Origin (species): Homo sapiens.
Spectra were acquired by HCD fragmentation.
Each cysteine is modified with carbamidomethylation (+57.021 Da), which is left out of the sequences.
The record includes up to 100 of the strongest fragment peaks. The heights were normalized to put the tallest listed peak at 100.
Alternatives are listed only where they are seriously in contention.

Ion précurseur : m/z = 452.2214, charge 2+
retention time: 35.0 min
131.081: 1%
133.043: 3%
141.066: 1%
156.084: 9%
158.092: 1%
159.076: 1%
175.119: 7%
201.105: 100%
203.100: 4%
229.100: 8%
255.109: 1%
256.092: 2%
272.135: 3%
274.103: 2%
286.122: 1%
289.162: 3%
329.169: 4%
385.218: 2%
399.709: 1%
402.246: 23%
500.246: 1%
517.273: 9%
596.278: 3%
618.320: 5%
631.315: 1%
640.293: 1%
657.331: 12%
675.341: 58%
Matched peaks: 175.12 y1+ | 289.16 y2+ | 402.25 y3+ | 517.27 y4+ | 618.32 y5+ | 675.34 y6+ | 229.10 b2+ | 286.12 b3+ | 158.09 y1-NH3+ | 272.14 y2-NH3+ | 385.22 y3-NH3+ | 500.25 y4-NH3+ | 657.33 y6-H2O+ | 329.17 y6-H2O++ | 201.11 a2+ | 131.08 int GT-CO | 141.07 int GT-H2O | 159.08 int GT | 256.09 int GTD-H2O | 274.10 int GTD
Rank 1: MPGTDINR
Reliability: 0.99
Error: +0.3 ppm; Share of listed intensity explained: 92%; Bonds covered: 6 of 7; Order not shown by the fragments: M1-P2